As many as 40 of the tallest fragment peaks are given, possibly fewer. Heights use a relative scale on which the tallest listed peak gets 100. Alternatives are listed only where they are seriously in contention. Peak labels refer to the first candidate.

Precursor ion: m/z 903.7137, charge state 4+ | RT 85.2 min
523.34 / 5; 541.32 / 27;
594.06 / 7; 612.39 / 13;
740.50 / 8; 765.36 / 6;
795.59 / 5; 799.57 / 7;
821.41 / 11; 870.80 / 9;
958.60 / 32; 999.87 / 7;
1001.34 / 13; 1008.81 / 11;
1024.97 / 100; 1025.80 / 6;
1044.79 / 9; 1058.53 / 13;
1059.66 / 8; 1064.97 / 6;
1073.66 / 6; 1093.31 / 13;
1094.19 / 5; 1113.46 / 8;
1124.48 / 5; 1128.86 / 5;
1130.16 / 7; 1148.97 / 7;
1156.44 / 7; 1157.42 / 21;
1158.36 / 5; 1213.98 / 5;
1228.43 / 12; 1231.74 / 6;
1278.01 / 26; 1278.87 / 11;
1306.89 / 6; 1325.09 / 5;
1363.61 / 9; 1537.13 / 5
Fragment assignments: y5 = 541.32; y6 +A = 612.39; y7 +Q = 740.50; y9 +NF = 1001.34; y10 +G = 1058.53; y21++ = 1093.31; y22++ +A = 1128.86; y24++ +IG = 1213.98; y33+++ = 1130.16; b10 = 1073.66; b11++ +L = 594.06; b18++ = 870.80; b20++ +YL = 1008.81; b23+++ +AC[+57.0215]H = 795.59; b25++ +AV = 1278.01; b28+++ +GNF = 958.60; b30+++ +QA = 1024.97; y5-H2O = 523.34; y23++ or y11 = 1157.42; b24++ or y12 = 1228.43; y10 M+1 = 1059.66
Assignment: SHPVDVYAGFLIGAGIAAYLAC[+57.0215]HAVGNFQAPPAEK, 0.99
Modifications: carbamidomethylation on C22 | Formula: C166H247N43O46S | Error: +6.2 ppm | Intensity explained: 73% | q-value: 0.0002 | Observed mass: 3610.826 Da | Order taken from the database: S1-H2, P3-F10, I12-G13, G15-A18, Y19-L20, A21-H23, A24-V25, N27-F28, P31-K35

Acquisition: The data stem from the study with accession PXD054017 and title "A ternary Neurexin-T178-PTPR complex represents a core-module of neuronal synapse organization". Organisms in this study: Mus musculus and Rattus norvegicus. Digestion was done with trypsin. Method used for fragmentation: CID. Fragment m/z values are accurate only to about 0.5.